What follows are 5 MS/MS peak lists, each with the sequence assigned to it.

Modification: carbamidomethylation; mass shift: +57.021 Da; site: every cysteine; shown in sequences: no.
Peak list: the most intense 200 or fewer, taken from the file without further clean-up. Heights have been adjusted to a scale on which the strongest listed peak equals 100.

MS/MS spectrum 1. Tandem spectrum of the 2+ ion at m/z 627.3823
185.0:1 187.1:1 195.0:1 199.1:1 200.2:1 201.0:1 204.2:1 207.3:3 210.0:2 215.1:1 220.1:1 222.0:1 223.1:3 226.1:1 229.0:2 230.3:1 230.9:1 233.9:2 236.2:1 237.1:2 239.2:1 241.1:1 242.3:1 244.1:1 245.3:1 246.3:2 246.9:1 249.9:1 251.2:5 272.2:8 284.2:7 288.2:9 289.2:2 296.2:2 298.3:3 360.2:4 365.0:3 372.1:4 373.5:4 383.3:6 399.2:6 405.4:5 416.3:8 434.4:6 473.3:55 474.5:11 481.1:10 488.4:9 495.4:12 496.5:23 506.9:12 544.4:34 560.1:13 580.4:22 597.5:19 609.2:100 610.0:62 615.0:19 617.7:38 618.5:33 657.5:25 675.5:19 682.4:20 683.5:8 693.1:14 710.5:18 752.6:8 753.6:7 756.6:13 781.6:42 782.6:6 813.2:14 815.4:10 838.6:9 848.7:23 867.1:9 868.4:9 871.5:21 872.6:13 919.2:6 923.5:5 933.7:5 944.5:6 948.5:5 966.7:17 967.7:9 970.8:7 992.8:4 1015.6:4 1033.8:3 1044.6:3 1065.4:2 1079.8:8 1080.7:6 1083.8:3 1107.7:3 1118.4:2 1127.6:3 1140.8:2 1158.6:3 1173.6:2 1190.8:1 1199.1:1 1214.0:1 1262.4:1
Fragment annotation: 288.2 y2 +IR, 416.3 y3 +Q, 473.3 y4 +G, 544.4 y5 +A, 657.5 y6 +L, 756.6 y7 +V, 871.5 y8 +D, 970.8 y9 +V, 1083.8 y10 +L, 284.2 b3 +VAL, 383.3 b4 +V, 597.5 b6 +DV, 710.5 b7 +L, 781.6 b8 +A, 838.6 b9 +G, 966.7 b10 +Q, 1079.8 b11 +I, 399.2 y3-17, 948.5 b10-18, 474.5 y4 13C, 782.6 b8 13C, 872.6 y8 13C, 967.7 b10 13C, 1080.7 b11 13C
Peptide call: VALVDVLAGQIR
Certainty: firm

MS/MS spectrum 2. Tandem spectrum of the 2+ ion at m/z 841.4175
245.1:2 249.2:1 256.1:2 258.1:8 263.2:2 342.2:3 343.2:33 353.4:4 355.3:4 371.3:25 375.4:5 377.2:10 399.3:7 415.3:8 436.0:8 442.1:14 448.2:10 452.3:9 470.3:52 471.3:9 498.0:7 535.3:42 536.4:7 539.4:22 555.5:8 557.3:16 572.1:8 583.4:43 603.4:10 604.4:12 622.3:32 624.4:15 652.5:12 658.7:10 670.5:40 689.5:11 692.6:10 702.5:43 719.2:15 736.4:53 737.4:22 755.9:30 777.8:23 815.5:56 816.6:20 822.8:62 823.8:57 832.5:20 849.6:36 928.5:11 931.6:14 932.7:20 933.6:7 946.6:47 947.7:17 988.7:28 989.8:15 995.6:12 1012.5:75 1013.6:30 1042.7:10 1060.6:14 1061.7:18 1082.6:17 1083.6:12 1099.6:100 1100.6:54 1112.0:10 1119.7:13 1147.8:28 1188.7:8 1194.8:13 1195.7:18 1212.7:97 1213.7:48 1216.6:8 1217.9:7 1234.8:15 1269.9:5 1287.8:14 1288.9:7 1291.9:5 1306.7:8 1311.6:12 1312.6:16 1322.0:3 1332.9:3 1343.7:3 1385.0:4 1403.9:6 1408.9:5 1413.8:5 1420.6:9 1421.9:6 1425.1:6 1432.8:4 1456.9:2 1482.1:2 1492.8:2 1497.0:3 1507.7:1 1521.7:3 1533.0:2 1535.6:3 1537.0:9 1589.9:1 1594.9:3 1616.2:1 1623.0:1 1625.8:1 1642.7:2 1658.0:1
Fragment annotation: 377.2 y3 +DDK, 448.2 y4 +A, 535.3 y5 +S, 622.3 y6 +S, 736.4 y7 +N, 849.6 y8 +L, 1012.5 y9 +Y, 1099.6 y10 +S, 1212.7 y11 +I, 1311.6 y12 +V, 258.1 b3 +AAD, 371.3 b4 +L, 470.3 b5 +V, 583.4 b6 +I, 670.5 b7 +S, 946.6 b9 +YL, 1060.6 b10 +N, 1147.8 b11 +S, 1234.8 b12 +S, 604.4 y6-18, 995.6 y9-17, 498.0 y9-18^2+, 1082.6 y10-17, 1521.7 y14-18, 353.4 b4-18, 452.3 b5-18, 652.5 b7-18, 815.5 b8-18, 1042.7 b10-18, 1216.6 b12-18, 1287.8 b13-18, 1403.9 b14-17, 555.5 a6, 1119.7 a11, 832.5 p-18^2+, 471.3 b5 13C, 536.4 y5 13C, 737.4 y7 13C, 816.6 b8-18 13C, 947.7 b9 13C, 1013.6 y9 13C, 1083.6 y10-17 13C, 1100.6 y10 13C, 1213.7 y11 13C, 1288.9 b13-18 13C
Peptide call: AADLVISYLNSSADDK
Certainty: firm

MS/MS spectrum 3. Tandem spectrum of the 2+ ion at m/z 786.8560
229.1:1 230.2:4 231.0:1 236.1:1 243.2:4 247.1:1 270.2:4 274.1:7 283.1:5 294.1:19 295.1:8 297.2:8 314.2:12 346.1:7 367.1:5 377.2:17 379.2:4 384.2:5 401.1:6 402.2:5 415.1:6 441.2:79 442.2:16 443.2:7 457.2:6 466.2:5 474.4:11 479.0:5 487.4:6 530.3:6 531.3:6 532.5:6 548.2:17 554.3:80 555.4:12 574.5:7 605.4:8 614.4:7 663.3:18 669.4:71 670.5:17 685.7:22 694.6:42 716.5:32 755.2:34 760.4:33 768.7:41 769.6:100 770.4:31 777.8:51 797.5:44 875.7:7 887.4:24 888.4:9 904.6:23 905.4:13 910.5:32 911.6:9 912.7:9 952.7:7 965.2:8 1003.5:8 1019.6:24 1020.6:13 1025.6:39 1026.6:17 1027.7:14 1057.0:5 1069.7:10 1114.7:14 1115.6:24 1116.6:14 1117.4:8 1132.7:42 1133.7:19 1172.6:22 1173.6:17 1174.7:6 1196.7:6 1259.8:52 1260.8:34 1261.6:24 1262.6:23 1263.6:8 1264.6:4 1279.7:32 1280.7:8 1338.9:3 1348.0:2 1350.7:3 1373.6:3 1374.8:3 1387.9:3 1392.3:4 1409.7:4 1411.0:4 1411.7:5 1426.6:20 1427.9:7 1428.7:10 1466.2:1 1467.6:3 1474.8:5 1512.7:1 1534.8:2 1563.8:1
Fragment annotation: 294.1 y2 +M(ox)K, 441.2 y3 +F, 554.3 y4 +L, 669.4 y5 +D, 797.5 y6 +Q, 910.5 y7 +I, 1025.6 y8 +D, 1172.6 y9 +M(ox), 1259.8 y10 +S, 1387.9 y11 +Q, 694.6 y11^2+, 314.2 b3 +ANQ, 548.2 b5 +SM(ox), 663.3 b6 +D, 904.6 b8 +IQ, 1019.6 b9 +D, 1132.7 b10 +L, 1279.7 b11 +F, 1426.6 b12 +M(ox), 685.7 y11-18^2+, 297.2 b3-17, 384.2 b4-17, 530.3 b5-18, 887.4 b8-17, 1114.7 b10-18, 1115.6 b10-17, 1409.7 b12-17, 777.8 p-18^2+, 442.2 y3 13C, 555.4 y4 13C, 670.5 y5 13C, 888.4 b8-17 13C, 905.4 b8 13C, 911.6 y7 13C, 1020.6 b9 13C, 1026.6 y8 13C, 1116.6 b10-17 13C, 1133.7 b10 13C, 1173.6 y9 13C, 1260.8 y10 13C, 1280.7 b11 13C
Peptide call: ANQSM(ox)DIQDLFM(ox)K
Certainty: firm

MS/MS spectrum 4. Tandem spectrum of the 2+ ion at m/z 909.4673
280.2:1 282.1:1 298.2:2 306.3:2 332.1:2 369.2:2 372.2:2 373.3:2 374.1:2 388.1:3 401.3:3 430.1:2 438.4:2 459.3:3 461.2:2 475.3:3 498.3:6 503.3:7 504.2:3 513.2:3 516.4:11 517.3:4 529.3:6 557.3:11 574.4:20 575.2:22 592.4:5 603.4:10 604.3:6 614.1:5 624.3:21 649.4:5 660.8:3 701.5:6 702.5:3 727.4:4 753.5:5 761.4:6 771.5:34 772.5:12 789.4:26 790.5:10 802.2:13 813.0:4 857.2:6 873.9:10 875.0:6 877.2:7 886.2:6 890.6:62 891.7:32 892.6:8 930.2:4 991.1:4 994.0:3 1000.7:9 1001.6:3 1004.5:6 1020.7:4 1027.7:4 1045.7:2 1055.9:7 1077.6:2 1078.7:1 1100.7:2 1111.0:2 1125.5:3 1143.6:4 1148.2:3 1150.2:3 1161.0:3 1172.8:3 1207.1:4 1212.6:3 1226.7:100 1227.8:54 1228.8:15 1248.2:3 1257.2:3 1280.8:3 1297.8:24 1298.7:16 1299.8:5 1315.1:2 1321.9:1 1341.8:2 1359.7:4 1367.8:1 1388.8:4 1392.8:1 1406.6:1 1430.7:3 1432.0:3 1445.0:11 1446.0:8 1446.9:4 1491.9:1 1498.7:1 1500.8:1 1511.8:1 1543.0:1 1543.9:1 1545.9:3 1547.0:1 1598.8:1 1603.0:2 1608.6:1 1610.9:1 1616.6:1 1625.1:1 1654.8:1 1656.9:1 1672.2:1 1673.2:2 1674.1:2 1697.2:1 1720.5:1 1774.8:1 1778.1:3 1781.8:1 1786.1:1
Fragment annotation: 459.3 y4, 701.5 y6 +LE, 1000.7 y9 +GEI, 1226.7 y11 +PE, 614.1 y11^2+, 1297.8 y12 +A, 1445.0 y13 +F, 1545.9 y14 +T, 802.2 y15^2+ +G, 374.1 b4, 592.4 b6 +FA, 1004.5 b10, 1359.7 b13 +ILE, 1430.7 b14 +A, 1280.8 y12-17, 503.3 b5-18, 574.4 b6-18, 575.2 b6-17, 1212.6 b12-18, 702.5 y6 13C, 1001.6 y9 13C, 1227.8 y11 13C, 1298.7 y12 13C, 1446.0 y13 13C, 1547.0 y14 13C
Peptide call: NTGTFAPEGEILEALQK
Certainty: firm

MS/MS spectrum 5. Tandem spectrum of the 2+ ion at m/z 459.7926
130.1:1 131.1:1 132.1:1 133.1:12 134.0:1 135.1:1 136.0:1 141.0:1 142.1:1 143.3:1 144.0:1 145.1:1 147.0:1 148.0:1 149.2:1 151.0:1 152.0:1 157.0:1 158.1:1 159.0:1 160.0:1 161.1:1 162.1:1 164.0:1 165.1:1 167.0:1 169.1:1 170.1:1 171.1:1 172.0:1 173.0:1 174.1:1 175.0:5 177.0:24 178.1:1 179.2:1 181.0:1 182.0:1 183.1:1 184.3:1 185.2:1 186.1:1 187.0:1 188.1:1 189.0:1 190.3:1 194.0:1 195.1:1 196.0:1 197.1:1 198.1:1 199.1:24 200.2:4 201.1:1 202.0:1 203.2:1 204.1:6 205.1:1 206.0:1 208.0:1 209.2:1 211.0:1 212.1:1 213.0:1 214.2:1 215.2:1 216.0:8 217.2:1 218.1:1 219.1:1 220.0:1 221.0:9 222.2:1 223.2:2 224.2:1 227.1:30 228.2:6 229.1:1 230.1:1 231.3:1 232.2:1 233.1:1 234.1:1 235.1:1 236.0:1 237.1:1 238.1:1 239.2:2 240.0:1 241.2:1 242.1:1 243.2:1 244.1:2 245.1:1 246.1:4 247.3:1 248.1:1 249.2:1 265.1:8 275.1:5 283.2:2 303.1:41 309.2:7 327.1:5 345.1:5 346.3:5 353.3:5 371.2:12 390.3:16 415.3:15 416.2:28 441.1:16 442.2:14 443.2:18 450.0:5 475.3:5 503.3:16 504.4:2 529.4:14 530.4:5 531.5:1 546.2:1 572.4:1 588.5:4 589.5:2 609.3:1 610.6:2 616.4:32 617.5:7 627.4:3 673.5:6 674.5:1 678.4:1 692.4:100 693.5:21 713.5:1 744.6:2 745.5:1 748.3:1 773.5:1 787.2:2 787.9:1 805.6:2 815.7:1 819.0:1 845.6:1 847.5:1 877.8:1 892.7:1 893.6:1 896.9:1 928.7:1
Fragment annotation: 175.0 y1 +R, 246.1 y2 +A, 303.1 y3 +G, 416.2 y4 +L, 529.4 y5 +L, 692.4 y6 +Y, 805.6 y7 +L, 227.1 b2 +LL, 390.3 b3 +Y, 503.3 b4 +L, 616.4 b5 +L, 673.5 b6 +G, 199.1 a2, 475.3 a4, 504.4 b4 13C, 530.4 y5 13C, 617.5 b5 13C, 674.5 b6 13C, 693.5 y6 13C
Peptide call: LLYLLGAR
Certainty: firm

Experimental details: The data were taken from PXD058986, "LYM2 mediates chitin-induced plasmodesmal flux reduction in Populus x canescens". Sample: Populus tremula x Populus alba. Digestion enzyme: trypsin. Spectra were acquired on LTQ Orbitrap Velos. Fragments were measured at unit resolution, so match them within 0.5 m/z.